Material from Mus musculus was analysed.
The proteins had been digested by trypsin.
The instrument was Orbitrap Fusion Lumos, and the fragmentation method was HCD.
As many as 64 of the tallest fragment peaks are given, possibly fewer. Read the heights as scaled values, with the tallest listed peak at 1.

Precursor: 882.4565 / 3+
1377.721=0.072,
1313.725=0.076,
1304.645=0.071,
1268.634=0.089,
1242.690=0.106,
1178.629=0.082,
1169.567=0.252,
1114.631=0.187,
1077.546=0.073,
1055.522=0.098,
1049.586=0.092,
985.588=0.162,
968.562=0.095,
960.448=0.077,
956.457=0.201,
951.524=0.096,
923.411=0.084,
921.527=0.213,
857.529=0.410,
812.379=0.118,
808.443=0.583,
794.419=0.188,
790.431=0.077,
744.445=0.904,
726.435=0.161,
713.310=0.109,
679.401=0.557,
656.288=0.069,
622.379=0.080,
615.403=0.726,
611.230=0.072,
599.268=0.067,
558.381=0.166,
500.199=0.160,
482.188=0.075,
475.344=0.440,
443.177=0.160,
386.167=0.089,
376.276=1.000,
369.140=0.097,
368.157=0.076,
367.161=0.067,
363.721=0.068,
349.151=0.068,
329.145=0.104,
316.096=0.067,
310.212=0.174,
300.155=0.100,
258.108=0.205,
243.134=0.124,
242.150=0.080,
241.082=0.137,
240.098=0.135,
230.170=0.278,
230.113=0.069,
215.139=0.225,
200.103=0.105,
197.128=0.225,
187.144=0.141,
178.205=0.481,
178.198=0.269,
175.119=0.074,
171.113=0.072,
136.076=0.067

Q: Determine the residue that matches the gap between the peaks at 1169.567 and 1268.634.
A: Gap 99.067: valine (V), residue mass 99.068.

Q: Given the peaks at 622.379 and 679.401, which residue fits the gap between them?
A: The interval measures 57.022 and matches glycine (G), residue mass 57.021.

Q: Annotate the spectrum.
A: y1 376.276; y2 475.344; y3 622.379; y4 679.401; y5 808.443; y6 921.527; y7 1049.586; y8 1178.629; y10 1377.721; b2 215.139; b9 956.457; b10 1055.522; b11 1169.567; b12 1268.634; y3-CH4SO 558.381; y4-CH4SO 615.403; y5-CH4SO 744.445; y5-H2O 790.431; y6-CH4SO 857.529; y7-CH4SO 985.588; y8-CH4SO 1114.631; y9-CH4SO 1242.690; y10-CH4SO 1313.725; b2-H2O 197.128; b3-H2O 310.212; a2 187.144; internal LEG 300.155; internal DVN 329.145; internal QEQ-H2O 368.157; internal QEQ 386.167; internal PTED 443.177; internal PTEDVN 656.288; whole tag 230.170

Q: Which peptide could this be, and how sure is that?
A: ITLEGPTEDVNVAQEQIEGM[Oxidation]VK[TMT6plex]
Probability: 0.99

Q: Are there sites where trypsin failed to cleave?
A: There are none.

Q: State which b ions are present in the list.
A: b2, b9, b10, b11 and b12.

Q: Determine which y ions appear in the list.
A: y1, y2, y3, y4, y5, y6, y7, y8 and y10.

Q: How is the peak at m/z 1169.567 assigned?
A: m/z 1169.567 is b11: the first 11 residues (ITLEGPTEDVN), charge 1+.